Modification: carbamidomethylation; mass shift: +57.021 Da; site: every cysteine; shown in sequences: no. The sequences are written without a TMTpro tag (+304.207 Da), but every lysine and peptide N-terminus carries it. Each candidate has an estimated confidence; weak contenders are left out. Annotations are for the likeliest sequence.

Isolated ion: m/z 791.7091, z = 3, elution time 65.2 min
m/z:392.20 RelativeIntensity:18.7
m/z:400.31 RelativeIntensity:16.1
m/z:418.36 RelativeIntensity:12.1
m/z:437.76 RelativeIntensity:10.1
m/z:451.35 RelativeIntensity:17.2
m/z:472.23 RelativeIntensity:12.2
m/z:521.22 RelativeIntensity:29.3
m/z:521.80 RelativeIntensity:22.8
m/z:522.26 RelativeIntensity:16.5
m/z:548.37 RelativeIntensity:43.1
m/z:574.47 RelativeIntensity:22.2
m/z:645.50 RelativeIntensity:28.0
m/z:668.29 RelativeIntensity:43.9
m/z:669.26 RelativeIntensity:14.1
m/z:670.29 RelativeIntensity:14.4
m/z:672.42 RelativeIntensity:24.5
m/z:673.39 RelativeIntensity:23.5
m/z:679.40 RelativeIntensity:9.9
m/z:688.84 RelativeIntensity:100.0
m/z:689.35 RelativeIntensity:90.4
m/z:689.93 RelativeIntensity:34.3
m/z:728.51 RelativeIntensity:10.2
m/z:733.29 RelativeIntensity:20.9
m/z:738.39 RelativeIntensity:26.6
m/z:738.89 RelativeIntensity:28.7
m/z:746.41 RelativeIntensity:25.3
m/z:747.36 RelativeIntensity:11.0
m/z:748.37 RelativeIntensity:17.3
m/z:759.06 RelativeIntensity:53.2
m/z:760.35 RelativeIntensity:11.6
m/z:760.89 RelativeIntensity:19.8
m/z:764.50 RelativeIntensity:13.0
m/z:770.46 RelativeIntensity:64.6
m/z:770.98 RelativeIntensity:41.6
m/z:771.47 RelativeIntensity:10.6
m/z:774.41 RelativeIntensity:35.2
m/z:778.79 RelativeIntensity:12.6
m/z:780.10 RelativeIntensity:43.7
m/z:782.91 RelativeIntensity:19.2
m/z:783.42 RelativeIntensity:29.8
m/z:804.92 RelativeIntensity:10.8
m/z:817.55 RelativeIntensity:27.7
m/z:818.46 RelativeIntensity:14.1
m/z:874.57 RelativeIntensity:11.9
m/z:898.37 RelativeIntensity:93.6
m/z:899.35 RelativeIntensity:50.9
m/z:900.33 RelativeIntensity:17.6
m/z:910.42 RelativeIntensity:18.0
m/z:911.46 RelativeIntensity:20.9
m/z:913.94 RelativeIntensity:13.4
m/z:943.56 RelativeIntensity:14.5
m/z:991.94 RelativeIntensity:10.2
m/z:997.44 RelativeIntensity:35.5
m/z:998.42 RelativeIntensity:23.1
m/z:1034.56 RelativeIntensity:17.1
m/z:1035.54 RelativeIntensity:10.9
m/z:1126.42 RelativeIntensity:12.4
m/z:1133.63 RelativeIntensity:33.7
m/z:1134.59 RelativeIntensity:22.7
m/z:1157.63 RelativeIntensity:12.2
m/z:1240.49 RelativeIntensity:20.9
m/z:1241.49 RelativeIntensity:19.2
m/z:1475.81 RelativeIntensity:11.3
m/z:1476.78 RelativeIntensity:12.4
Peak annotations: 392.20 -> y3, 521.22 -> y4, 668.29 -> y5, 898.37 -> y7, 997.44 -> y8, 1126.42 -> y9, 1240.49 -> y10, 670.29 -> y11++, 778.79 -> y13++, 418.36 -> b1, 574.47 -> b3, 645.50 -> b4, 746.41 -> b5, 817.55 -> b6, 874.57 -> b7, 1034.56 -> b8, 1133.63 -> b9, 688.84 -> b11++, 1475.81 -> b12, 738.89 -> b12++, 728.51 -> b5-H2O, 780.10 -> b13-H2O++, 669.26 -> y5 iso1, 747.36 -> b5 iso1, 818.46 -> b6 iso1, 899.35 -> y7 iso1, 998.42 -> y8 iso1, 1035.54 -> b8 iso1, 1134.59 -> b9 iso1, 1241.49 -> y10 iso1, 1476.78 -> b12 iso1
Best match: LGVATAGCVNEVTEM(+15.99)ECGR (prob. 99%)
PTMs: oxidation on M15
Molecular formula: C89[13C]7H162N26[15N]2O35S3
Monoisotopic mass: 2372.1095 Da
Precursor error: -1.7 ppm
Backbone bonds with an ion: 14 of 18
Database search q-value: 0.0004
Source protein: Interferon regulatory factor 8 (IRF8, Q02556)
Position in protein: 122-140
Species: Homo sapiens

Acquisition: The sample was prepared from Homo sapiens. Sample details: strain: Ramos; material: cells; extract: streptavidin enrichment of probe-labelled proteins (protein-directed ABPP); method: TMT multiplex, MS3, Orbitrap; multiplexed conditions: DMSO or competitors FWG-1A, FWG-1B, FWG-2A, FWG-2B (50 µM, 3 h) followed by alkyne probes FWG-3A, FWG-3B, FWG-4A, FWG-4B (10 µM, 1 h); fraction: 05. For digestion, trypsin was used. The spectra were recorded with CID fragmentation. MS2 resolution: low (0.5 m/z tolerance).